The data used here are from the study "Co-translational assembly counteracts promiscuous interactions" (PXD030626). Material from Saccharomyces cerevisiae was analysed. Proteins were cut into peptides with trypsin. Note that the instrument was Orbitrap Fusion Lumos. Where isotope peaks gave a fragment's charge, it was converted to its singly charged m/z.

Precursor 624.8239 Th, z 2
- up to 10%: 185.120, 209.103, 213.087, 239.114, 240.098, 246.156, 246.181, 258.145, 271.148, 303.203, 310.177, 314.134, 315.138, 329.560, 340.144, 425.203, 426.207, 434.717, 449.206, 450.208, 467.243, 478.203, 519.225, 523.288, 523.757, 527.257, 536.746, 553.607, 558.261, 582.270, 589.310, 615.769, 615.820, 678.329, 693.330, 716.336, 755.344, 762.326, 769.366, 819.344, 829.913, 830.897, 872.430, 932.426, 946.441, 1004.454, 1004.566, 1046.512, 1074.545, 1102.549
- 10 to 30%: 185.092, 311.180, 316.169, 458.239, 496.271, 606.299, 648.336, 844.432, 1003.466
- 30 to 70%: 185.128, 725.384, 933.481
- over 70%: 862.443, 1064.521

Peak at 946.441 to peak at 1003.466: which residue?
With a residue mass of 57.021, glycine (G) matches the gap of 57.025.

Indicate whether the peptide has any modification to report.
No, there is none to report.

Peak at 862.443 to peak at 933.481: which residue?
Difference 71.038, in line with alanine (A) (residue mass 71.037).

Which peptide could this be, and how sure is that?
AIMAHTTGYGVK
Match probability: 99%
Lower-ranked matches: none close

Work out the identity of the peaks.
{"246.181": "y_2", "303.203": "y_3", "523.288": "y_5", "725.384": "y_7", "862.443": "y_8", "933.481": "y_9", "467.243": "y_9(2+)", "1064.521": "y_10", "589.310": "y_11(2+)", "185.128": "b_2", "316.169": "b_3", "946.441": "b_9", "1003.466": "b_10", "844.432": "y_8-18", "458.239": "y_9-18(2+)", "1046.512": "y_10-18", "523.757": "y_10-18(2+)", "615.820": "prec-18(2+)", "209.103": "internal AH", "239.114": "internal HT", "340.144": "internal MAH"}